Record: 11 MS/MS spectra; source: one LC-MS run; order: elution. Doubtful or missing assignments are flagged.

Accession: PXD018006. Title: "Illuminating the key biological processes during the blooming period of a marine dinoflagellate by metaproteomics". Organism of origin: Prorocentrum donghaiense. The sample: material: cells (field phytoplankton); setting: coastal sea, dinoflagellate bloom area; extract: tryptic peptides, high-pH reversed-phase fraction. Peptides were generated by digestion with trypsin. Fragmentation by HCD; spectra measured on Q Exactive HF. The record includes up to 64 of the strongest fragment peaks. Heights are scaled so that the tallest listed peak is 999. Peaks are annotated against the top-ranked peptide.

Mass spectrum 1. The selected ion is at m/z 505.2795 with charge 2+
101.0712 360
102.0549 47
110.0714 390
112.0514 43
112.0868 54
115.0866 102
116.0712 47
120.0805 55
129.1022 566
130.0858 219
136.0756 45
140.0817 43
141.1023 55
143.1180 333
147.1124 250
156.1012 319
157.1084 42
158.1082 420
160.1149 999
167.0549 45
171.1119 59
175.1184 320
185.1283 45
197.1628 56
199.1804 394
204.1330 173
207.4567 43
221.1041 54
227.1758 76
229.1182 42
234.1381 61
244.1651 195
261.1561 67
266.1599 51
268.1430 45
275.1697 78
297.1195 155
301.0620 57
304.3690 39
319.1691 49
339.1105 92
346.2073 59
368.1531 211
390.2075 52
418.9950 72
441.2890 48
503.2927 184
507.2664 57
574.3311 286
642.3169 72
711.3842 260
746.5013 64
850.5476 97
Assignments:
y1 175.1184
y3 319.1691
y4 390.2075
y5 503.2927
y6 574.3311
y7 711.3842
b2 171.1119
b5 507.2664
y1-18 157.1084
a2 143.1180
immonium Q 101.0712
immonium H 110.0714
immonium R-17 112.0868
Putative IDs:
1. GIQHALAGSR (confidence 95%)
Explained intensity: 30% | Residues whose order the peaks leave open: G1-I2, G8-S9

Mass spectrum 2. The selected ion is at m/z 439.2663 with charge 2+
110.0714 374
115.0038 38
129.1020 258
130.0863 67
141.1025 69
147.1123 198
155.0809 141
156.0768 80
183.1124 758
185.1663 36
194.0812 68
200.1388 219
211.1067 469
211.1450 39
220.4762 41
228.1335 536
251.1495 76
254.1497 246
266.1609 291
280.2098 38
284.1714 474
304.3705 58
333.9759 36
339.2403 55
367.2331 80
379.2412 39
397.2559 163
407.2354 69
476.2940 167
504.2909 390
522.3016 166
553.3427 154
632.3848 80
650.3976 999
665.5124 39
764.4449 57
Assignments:
y1 147.1123
y2 284.1714
y3 397.2559
y5 553.3427
y6 650.3976
y7 764.4449
b2 228.1335
y1-18 129.1020
y1-17 130.0863
y2-18 266.1609
b2-17 211.1067
a2 200.1388
int(PG) 155.0809
int(LH) 251.1495
int(PGV) 254.1497
int(PGVL) 367.2331
int(PGVLH) 504.2909
immonium H 110.0714
Putative IDs:
1. LNPGVLHK (confidence 95%)
Explained intensity: 73% | Residues whose order the peaks leave open: G4-V5

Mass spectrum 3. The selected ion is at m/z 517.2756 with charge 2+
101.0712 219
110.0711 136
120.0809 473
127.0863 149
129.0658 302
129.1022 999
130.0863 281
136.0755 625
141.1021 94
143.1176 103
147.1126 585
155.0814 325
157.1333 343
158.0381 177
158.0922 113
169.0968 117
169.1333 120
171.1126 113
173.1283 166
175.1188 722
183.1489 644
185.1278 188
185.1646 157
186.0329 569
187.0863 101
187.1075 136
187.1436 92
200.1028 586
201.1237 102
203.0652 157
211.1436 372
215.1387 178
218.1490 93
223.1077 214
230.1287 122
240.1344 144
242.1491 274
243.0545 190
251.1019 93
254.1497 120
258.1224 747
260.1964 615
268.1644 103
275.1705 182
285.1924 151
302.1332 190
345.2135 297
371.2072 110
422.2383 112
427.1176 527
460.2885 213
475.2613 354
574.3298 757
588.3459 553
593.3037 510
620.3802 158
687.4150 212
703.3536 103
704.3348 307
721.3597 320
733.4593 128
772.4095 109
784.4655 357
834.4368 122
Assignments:
y1 147.1126
y2 218.1490
y3 275.1705
y4 422.2383
y6 593.3037
y7 721.3597
y8 834.4368
b2 129.0658
b3 200.1028
y1-18 129.1022
y1-17 130.0863
y2-17 201.1237
y7-17 704.3348
a2 101.0712
int(GAL) 242.1491
immonium F 120.0809
Putative IDs:
1. AGALQGNFGAK (confidence 99%)
Explained intensity: 30% | Residues whose order the peaks leave open: A1-G2, G6-N7

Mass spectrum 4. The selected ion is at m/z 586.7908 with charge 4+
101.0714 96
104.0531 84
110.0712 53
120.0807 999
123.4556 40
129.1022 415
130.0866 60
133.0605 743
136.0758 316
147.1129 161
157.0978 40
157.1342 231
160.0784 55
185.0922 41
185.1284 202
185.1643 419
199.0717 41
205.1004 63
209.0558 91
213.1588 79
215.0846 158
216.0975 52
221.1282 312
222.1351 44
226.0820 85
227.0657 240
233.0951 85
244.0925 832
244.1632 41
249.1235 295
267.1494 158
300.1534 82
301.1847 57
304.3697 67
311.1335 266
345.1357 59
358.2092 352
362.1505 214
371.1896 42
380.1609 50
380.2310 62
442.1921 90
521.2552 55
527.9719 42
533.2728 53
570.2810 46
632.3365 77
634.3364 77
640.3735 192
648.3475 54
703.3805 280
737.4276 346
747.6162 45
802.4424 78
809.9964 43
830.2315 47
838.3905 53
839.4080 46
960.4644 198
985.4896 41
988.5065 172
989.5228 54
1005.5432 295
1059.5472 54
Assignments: -
Putative IDs: unidentified

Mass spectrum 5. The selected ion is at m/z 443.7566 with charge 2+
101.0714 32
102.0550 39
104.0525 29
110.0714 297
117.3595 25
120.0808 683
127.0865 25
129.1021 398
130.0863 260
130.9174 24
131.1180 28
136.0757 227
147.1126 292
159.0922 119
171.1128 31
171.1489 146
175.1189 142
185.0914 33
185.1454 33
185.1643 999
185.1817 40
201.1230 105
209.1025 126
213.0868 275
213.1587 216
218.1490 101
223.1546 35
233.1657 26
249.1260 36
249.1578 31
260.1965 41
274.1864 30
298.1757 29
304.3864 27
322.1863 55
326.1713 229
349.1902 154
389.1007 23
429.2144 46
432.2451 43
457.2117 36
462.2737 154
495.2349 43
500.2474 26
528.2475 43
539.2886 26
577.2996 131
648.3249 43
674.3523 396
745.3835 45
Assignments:
y1 147.1126
y2 218.1490
y3 349.1902
y4 462.2737
y5 577.2996
y6 674.3523
b2 213.1587
y1-18 129.1021
y1-17 130.0863
y2-17 201.1230
a2 185.1643
int(PD-28) 185.0914
int(PD) 213.0868
int(PDI) 326.1713
int(PDIM) 457.2117
int(PDIMA) 528.2475
immonium M 104.0525
Putative IDs:
1. IVPDIMAK (confidence 95%)
Explained intensity: 59% | Residues whose order the peaks leave open: I1-V2

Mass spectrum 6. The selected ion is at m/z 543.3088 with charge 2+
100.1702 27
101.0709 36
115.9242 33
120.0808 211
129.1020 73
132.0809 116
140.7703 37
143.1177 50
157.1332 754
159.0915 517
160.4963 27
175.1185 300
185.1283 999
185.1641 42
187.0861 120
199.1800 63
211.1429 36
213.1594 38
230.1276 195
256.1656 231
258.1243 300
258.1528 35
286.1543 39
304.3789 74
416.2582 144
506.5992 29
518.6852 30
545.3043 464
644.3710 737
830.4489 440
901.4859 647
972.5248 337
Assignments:
y1 175.1185
y3 416.2582
y4 545.3043
y5 644.3710
y6 830.4489
y7 901.4859
y8 972.5248
b2 185.1283
b3 256.1656
a2 157.1332
int(AW-28) 230.1276
int(AW) 258.1243
int(WV) 286.1543
immonium Q 101.0709
immonium W 159.0915
Putative IDs:
1. IAAWVEQLR (confidence 99%)
Explained intensity: 86% | Residues whose order the peaks leave open: Q7-L8

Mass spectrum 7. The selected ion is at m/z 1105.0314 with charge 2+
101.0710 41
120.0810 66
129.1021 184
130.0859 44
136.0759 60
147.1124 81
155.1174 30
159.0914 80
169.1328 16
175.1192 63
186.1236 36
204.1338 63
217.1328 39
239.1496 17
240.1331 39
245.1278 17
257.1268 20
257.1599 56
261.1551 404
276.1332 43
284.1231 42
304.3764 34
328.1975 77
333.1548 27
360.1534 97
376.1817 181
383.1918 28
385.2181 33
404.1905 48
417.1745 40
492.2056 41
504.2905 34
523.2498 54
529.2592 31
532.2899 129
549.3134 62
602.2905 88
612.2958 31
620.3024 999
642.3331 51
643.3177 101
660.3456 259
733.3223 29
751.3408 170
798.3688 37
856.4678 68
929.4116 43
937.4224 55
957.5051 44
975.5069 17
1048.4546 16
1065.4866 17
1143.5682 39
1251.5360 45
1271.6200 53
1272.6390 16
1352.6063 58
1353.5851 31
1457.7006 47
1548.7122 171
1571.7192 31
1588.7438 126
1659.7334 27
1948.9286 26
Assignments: -
Putative IDs: unidentified

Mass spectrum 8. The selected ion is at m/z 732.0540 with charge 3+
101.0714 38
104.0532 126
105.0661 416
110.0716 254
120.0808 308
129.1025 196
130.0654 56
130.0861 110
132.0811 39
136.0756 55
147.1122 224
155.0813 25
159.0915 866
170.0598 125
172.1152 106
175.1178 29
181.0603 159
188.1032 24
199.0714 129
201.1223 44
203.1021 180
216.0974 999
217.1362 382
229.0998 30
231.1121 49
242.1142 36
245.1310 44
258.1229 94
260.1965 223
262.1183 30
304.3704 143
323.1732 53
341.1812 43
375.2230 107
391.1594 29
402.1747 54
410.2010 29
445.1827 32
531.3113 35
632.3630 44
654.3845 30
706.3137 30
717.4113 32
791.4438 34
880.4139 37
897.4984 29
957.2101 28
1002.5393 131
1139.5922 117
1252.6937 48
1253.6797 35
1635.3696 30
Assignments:
y1 147.1122
y2 260.1965
y3 375.2230
y5 531.3113
y6 632.3630
y10 1002.5393
y11 1139.5922
b2 216.0974
b3 402.1747
y1-18 129.1025
y1-17 130.0861
b2-17 199.0714
a2 188.1032
int(PG) 155.0813
int(SI) 201.1223
int(PGS) 242.1142
immonium Q 101.0714
immonium H 110.0716
immonium W 159.0915
Putative IDs:
1. SQWPGSISIVHGVDVTGVDLK (confidence 90%)
Explained intensity: 56% | Residues whose order the peaks leave open: S1-Q2, P4-V10, G12-V15, G17-V18

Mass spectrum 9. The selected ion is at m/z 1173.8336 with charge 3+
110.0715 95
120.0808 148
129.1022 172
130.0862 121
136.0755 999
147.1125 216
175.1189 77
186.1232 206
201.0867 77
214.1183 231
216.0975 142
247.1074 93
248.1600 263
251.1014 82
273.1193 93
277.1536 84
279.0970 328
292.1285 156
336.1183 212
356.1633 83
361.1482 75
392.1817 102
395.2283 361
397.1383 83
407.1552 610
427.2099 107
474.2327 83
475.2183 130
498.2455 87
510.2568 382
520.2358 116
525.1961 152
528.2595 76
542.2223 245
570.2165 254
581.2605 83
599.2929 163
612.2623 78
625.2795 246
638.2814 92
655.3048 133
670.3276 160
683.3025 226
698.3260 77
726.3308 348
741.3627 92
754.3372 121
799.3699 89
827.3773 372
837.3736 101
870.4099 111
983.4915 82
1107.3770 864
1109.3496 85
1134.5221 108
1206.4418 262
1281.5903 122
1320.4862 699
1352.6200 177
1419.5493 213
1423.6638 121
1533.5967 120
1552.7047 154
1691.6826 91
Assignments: -
Putative IDs: unassigned

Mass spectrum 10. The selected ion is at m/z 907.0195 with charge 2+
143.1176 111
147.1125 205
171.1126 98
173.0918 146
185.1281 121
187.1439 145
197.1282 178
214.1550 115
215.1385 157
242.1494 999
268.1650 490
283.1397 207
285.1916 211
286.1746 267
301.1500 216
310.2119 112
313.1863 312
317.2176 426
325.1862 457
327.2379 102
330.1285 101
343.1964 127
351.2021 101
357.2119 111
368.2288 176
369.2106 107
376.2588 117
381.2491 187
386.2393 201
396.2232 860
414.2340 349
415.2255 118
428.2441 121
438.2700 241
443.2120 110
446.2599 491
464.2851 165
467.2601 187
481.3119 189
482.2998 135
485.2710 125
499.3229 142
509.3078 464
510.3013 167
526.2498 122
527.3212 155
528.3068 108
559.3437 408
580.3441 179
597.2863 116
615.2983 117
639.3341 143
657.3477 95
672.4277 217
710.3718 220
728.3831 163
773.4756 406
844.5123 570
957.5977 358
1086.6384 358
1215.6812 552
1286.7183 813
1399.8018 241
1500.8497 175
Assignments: -
Putative IDs: no peptide assigned

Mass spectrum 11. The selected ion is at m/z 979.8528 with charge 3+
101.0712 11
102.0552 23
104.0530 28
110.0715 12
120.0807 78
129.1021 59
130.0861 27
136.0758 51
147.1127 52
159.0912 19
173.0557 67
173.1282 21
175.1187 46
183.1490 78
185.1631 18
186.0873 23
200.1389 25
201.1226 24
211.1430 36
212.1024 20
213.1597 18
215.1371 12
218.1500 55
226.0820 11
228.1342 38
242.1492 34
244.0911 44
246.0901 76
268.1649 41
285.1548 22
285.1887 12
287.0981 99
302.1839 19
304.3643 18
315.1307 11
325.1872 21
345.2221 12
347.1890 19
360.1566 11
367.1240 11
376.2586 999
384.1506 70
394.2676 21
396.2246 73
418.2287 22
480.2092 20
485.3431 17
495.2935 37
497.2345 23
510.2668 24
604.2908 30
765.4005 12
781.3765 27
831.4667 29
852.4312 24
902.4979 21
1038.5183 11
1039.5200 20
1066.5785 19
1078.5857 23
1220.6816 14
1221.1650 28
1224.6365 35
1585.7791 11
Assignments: -
Putative IDs: not identified